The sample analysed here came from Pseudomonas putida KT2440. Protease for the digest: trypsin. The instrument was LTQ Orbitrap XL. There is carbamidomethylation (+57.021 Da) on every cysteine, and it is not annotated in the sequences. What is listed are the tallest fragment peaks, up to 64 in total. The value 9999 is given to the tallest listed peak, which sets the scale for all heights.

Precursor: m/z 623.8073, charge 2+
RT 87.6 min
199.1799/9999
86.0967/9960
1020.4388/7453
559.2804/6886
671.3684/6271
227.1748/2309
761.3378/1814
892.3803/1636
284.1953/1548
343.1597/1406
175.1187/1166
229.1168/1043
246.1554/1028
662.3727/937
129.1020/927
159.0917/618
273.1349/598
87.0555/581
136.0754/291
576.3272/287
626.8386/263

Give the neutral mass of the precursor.
A neutral mass of 1245.600 Da follows from (m/z − 1.00728) × 2.

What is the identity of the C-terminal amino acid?
Arginine, R.

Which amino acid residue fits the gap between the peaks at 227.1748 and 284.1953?
The gap amounts to 57.0205; the matching residue is glycine (G) at residue mass 57.0215.

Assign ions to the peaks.
y1: 175.1187
y5: 559.2804
y7: 761.3378
y8: 892.3803
y10: 1020.4388
b2: 227.1748
b3: 284.1953
a2: 199.1799
imm. L/I: 86.0967

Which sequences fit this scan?
LIGAMSDPEGTR
Estimated confidence: confident, 99%

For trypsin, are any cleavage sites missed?
Zero missed sites.